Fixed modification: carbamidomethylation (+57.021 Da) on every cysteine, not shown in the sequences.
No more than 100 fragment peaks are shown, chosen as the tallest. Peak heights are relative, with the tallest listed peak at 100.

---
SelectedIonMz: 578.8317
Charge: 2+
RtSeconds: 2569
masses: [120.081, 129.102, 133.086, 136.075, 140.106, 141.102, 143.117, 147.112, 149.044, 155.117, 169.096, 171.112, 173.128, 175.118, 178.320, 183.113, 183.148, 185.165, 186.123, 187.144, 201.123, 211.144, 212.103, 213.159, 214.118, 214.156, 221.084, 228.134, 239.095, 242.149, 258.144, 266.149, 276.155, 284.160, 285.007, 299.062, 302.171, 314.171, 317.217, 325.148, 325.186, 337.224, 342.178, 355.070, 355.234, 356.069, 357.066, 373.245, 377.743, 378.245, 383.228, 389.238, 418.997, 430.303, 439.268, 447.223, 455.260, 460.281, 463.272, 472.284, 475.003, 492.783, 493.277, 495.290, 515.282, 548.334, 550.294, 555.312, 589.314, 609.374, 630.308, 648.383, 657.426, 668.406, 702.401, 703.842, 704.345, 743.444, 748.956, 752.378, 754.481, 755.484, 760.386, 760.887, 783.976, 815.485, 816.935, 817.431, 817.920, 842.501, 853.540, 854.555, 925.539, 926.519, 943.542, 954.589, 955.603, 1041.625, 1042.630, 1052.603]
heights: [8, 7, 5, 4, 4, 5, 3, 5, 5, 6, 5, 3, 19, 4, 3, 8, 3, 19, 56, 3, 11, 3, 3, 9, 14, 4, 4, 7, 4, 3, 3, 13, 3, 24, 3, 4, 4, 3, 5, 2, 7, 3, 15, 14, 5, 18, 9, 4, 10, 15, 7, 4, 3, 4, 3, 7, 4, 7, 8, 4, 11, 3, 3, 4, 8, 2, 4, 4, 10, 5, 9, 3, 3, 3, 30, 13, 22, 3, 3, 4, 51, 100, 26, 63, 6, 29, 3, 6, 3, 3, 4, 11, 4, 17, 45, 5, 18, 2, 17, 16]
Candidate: NVQILEALEK (prob. 99%)
Chemical formula: C51H89N13O17
Monoisotopic mass: 1155.6499 Da
Share of listed intensity explained: 27%
Backbone bonds with an ion: 8 of 9
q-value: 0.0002
Order not shown by the fragments: N1-V2
Identified fragments: 186.123 is a2; 943.542 is y8; 702.401 is y6; 815.485 is y7; 926.519 is y8-NH3; 342.178 is b3; 214.118 is b2; 589.314 is y5; 463.272 is y8-H2O^2; 460.281 is y4; 129.102 is y1-H2O; 147.112 is y1; 355.234 is int QIL; 925.539 is y8-H2O; 389.238 is y3; 455.260 is b4; 276.155 is y2; 314.171 is int LEA; 258.144 is y2-H2O; 325.148 is b3-NH3
Likely also present: LSTVPNIIGIK (2+, m/z 577.86): 201.123 is b2; 302.171 is b3; 317.217 is y3; 430.303 is y4; 657.426 is y6; 754.481 is y7; 1041.625 is y10

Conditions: Proteins were digested with trypsin. MS2 spectra: HCD, acquired on LTQ Orbitrap Elite.